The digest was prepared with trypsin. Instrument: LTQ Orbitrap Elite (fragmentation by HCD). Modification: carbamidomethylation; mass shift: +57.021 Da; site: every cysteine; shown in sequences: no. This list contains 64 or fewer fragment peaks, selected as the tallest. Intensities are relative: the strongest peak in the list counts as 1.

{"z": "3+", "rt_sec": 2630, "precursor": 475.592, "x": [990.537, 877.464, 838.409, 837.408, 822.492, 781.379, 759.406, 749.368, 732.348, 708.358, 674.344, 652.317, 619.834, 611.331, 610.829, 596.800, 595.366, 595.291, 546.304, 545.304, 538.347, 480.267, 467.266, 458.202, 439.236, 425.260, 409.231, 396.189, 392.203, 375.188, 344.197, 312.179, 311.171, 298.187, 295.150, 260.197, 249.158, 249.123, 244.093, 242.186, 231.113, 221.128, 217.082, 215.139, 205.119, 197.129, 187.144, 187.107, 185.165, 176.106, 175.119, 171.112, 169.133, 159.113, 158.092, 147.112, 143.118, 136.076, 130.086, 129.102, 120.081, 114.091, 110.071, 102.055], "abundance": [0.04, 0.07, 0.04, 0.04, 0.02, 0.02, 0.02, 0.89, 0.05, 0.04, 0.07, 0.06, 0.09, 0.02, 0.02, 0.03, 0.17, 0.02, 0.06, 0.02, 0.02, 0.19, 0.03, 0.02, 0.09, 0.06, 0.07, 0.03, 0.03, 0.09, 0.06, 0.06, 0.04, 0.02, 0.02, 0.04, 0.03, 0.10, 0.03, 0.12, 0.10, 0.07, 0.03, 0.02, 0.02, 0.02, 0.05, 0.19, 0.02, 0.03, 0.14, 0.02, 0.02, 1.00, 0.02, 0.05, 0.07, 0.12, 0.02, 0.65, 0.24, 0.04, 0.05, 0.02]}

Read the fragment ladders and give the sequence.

Precursor: m/z 475.592; charge: 3+; neutral mass: 1423.754 Da.

Reading the y ions from the C-terminus, with water plus a proton (19.018) as the start:
y1 175.119: +156.101 = R
y2 312.179: +137.060 = H
y3 409.231: +97.052 = P
y4 480.267: +71.036 = A
y5 595.291: +115.024 = D
y6 652.317: +57.026 = G
y7 749.368: +97.051 = P
y8 877.464: +128.096 = K
From the end of the y ladder to the whole peptide (MH+): 547.30 = residues left unassigned

Together the steps give [547.30]KPGDAPHR, with each open stretch written as its mass.

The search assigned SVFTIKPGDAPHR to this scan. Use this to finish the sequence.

547.30: SVFTI, 547.301 by calculation
Whole peptide: calculated 1423.757 Da, measured 1423.754.

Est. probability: 0.99
Marked peaks: a2 at 159.113; y7 at 749.368; F immonium at 120.081; y4 at 480.267; b2 at 187.107; y1 at 175.119; int IK at 242.186; int FT at 249.123; int FT-H2O at 231.113; y11++ at 619.834; y8++ at 439.236; y7++ at 375.188; y8 at 877.464; int FT-CO at 221.128; y3 at 409.231; y10++ at 546.304; y2 at 312.179; y6 at 652.317; int TI-CO at 187.144; H immonium at 110.071; y7-NH3 at 732.348; int GDA at 244.093; y3-NH3 at 392.203; y11-H2O++ 13C at 611.331; y11-H2O++ at 610.829; y2-NH3 at 295.150; y3++ at 205.119; int TI-H2O at 197.129; y5 at 595.291; y1-NH3 at 158.092; int TI at 215.139